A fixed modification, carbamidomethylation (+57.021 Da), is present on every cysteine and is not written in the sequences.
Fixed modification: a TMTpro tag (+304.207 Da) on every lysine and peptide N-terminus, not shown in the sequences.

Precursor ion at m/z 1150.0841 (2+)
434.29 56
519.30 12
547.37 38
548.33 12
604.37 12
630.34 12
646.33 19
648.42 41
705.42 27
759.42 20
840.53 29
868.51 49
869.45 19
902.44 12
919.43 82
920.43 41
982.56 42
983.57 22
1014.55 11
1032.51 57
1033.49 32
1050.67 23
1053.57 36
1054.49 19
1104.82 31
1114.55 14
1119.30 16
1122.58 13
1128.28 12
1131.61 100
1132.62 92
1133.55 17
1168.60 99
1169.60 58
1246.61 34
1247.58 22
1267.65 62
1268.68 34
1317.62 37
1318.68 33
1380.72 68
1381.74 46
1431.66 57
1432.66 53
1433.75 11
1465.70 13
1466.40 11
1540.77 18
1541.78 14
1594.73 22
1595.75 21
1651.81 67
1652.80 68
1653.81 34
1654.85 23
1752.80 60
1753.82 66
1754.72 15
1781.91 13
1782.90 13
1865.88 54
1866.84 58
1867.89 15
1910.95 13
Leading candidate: ELTGYNADVICLQEVDR (confidence 0.99)
Formula: C92[13C]7H160N24[15N]2O34S | Precursor mass error: +2.2 ppm | Bond coverage: 14 of 16 | Taxon: Homo sapiens | Measured neutral mass: 2298.154 Da | Stretches of unproven order: V15-R17
Interpreted peaks:
y5 646.33
y6 +L 759.42
y7 +C 919.43
y8 +I 1032.51
y9 +V 1131.61
y10 +D 1246.61
y11 +A 1317.62
y12 +N 1431.66
y13 +Y 1594.73
y14 +G 1651.81
y15 +T 1752.80
y16 +L 1865.88
b1 +E 434.29
b2 +L 547.37
b3 +T 648.42
b4 +G 705.42
b5 +Y 868.51
b6 +N 982.56
b7 +A 1053.57
b8 +D 1168.60
b9 +V 1267.65
b10 +I 1380.72
b11 +C 1540.77
b13 +LQ 1781.91
b14 +E 1910.95
y7-NH3 902.44
y8-H2O 1014.55
y9-NH3 1114.55
b3-H2O 630.34
a2 519.30
a5 840.53
b2 M+1 548.33
b5 M+1 869.45
y7 M+1 920.43
b6 M+1 983.57
y8 M+1 1033.49
b7 M+1 1054.49
b8 M+1 1169.60
y10 M+1 1247.58
b9 M+1 1268.68
y11 M+1 1318.68
b10 M+1 1381.74
y12 M+1 1432.66
b11 M+1 1541.78
y13 M+1 1595.75
y14 M+1 1652.80
y15 M+1 1753.82
b13 M+1 1782.90
y16 M+1 1866.84

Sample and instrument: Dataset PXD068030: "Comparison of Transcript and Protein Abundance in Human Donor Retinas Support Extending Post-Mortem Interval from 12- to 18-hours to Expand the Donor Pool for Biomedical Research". Species sampled: Homo sapiens. Recorded for this sample: material: retina (macular punch inferior to fovea); mixed in multiplex: post-mortem interval 12 h and 18 h, 7 donors; fraction: high pH fraction 20% acetonitrile. Proteolytic enzyme: trypsin. Mass spectrometer: Orbitrap Eclipse. Fragmentation method: CID. Fragment m/z values are accurate only to about 0.5.